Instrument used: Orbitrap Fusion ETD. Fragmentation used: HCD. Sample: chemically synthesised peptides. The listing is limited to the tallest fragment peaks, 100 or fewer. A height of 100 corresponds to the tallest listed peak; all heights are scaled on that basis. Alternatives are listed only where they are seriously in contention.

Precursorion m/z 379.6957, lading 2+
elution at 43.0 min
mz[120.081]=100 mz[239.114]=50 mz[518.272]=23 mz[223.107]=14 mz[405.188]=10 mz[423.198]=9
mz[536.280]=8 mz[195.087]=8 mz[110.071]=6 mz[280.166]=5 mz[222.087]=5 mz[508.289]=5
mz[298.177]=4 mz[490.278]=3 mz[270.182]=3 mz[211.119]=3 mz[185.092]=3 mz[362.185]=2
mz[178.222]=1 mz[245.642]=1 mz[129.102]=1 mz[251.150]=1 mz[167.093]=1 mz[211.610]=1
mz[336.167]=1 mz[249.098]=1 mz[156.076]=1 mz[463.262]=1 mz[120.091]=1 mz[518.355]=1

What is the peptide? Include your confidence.
THPSIFG 0.99

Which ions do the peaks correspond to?
mz,ion
110.071,immonium H
120.081,immonium F
185.092,int PS
211.119,a2
223.107,y2
239.114,b2
280.166,int PSI-H2O
298.177,int PSI
336.167,b3
405.188,b4-H2O
423.198,b4
508.289,a5
518.272,b5-H2O
536.280,b5

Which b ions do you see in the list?
b2, b3, b4 and b5.

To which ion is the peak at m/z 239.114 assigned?
m/z 239.114: b2, the first 2 residues (TH), charge 1+.